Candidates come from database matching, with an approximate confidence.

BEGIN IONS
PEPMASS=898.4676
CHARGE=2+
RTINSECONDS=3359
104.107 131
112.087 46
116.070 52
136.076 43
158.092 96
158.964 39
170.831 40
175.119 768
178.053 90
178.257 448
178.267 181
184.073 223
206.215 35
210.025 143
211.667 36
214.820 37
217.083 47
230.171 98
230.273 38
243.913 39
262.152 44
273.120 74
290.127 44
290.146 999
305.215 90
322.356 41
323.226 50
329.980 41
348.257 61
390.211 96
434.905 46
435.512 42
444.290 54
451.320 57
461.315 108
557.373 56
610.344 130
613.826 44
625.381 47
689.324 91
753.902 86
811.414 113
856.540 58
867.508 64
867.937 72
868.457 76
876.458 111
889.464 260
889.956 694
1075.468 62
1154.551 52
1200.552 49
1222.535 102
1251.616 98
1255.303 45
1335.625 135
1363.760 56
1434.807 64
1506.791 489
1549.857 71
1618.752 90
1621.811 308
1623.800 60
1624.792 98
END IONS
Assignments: 175.119 (y1) | 290.146 (y2) | 1075.468 (y9) | 1222.535 (y10) | 1335.625 (y11) | 461.315 (b1) | 610.344 (b7++) | 1506.791 (b10) | 753.902 (b10++) | 1621.811 (b11) | 811.414 (b11++) | 158.092 (y1-NH3) | 273.120 (y2-NH3) | 557.373 (b2-NH3) | 867.508 (b4-NH3) | 889.464 (precursor-H2O++) | 889.956 (precursor-NH3++) | 217.083 (internal TD) | 112.087 (imm(R-NH3)) | 136.076 (imm(Y)) | 305.215 (whole tag)
Proposed sequence: [+304.2071]-RLFYSTFATDDR
Assignment confidence: near certain, 98%
Mods: a TMTpro tag on the N-terminus | Monoisotopic mass: 1794.9225 Da | Matched intensity: 58% | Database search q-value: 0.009 | From protein: Enoyl-CoA hydratase, mitochondrial (Echs1, Q8BH95) | Taxon: Mus musculus | Observed mass: 1794.921 Da | Order taken from the database: Y4-F7, A8-D10

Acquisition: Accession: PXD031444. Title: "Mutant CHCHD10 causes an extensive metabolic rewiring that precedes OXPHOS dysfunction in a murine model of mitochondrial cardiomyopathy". Sample from Mus musculus. Recorded for this sample: material: heart. The protease used was trypsin. Instrument: Orbitrap Fusion Lumos (fragmentation by HCD).